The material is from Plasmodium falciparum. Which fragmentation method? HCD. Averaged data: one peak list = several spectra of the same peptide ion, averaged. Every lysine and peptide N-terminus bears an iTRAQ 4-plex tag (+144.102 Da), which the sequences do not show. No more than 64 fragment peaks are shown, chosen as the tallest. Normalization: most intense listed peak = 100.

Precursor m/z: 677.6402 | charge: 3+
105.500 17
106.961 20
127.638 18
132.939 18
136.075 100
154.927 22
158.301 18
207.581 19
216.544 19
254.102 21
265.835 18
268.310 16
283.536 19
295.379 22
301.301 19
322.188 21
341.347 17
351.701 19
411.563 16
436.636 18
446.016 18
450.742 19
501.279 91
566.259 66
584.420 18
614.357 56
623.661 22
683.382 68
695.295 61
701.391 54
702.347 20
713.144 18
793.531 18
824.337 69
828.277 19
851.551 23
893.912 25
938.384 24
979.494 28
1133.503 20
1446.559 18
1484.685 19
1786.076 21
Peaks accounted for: {"136.08": "Imm-Y", "322.19": "y2", "501.28": "b3", "566.26": "y4", "614.36": "b4", "683.38": "b5-18", "695.30": "y5", "701.39": "b5", "824.34": "y6", "938.38": "y7", "979.49": "b7"}
Peptide: LNEISYDNNEEDEFR (very strong)
Modifications: only the fixed ones | Chemical formula: C83[13C]3H127N22[15N]O34 | Monoisotopic mass: 2029.8987 Da | Intensity explained: 51% | Backbone bonds with an ion: 9 of 14 | Stretches of unproven order: L1-E3, Y6-D7, D12-E13, F14-R15